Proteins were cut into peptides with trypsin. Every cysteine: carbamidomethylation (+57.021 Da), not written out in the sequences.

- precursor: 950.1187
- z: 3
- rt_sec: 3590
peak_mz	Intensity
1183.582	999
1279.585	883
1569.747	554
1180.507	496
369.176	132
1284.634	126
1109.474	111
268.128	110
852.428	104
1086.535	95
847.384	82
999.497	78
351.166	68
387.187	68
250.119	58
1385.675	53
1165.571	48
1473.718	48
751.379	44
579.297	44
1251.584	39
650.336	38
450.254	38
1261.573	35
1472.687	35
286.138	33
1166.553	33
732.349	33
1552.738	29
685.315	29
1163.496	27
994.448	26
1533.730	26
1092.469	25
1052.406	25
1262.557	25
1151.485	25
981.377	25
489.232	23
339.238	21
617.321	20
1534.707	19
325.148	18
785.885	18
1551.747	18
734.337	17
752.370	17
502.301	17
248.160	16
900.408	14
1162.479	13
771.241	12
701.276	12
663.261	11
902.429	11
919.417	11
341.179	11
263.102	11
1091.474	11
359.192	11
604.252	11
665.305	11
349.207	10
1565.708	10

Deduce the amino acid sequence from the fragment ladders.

The 3+ precursor at m/z 950.1187 corresponds to a neutral mass of 2847.334 Da.

y ladder, starting at 19.018 for water plus a proton, read from the C-terminus:
y2 248.160: +229.142 = perhaps K + T (order unknown)
y3 349.207: +101.047 = T
y4 450.254: +101.047 = T
y5 579.297: +129.043 = E
y6 650.336: +71.039 = A
y7 751.379: +101.043 = T
y8 852.428: +101.049 = T
y9 999.497: +147.069 = F
y10 1086.535: +87.038 = S
y11 1183.582: +97.047 = P
y12 1284.634: +101.052 = T
y13 1385.675: +101.041 = T
y15 1569.747: +184.072 = perhaps P + S (order unknown)
Remaining mass between the last y ion and MH+: 1278.59 = a gap (residues unknown)

b series read N-terminus first; origin at a proton (1.007):
b? 339.238: +338.231 = a gap (residues unknown)
b? 502.301: +163.063 = Y
b? 617.321: +115.020 = D
b? 732.349: +115.028 = D
b? 847.384: +115.035 = D
b? 994.448: +147.064 = F
b? 1109.474: +115.026 = D
b? 1180.507: +71.033 = A
b? 1279.585: +99.078 = V

From these steps alone: <338.231>YDDDFDAV<184.072>TTPSFTTAETT<229.142>.

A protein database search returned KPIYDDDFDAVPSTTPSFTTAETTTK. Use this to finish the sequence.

KPI weighs 338.232, for the gap of 338.231.
PS weighs 184.085, for the gap of 184.072.
TK weighs 229.143, for the gap of 229.142.
Total: 2847.334 Da calculated, 2847.334 Da from the precursor.

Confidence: 99%
Fragment matches: 1183.582 y11, 1279.585 b11, 1569.747 y15, 1180.507 b10, 1284.634 y12, 1109.474 b9, 852.428 y8, 1086.535 y10, 847.384 b7, 999.497 y9, 387.187 internal-PSTT, 1385.675 y13, 1165.571 y11-H2O, 751.379 y7, 579.297 y5, 1251.584 a11, 650.336 y6, 450.254 y4, 1261.573 b11-H2O, 286.138 internal-DAV, 1166.553 y11-NH3, 732.349 b6, 1552.738 y15-NH3, 1163.496 b10-NH3, 994.448 b8, 1262.557 b11-NH3, 489.232 internal-PIYD, 339.238 b3, 617.321 b5, 1551.747 y15-H2O, 502.301 b4, 248.160 y2, 263.102 internal-DF, 1091.474 b9-H2O, 349.207 y3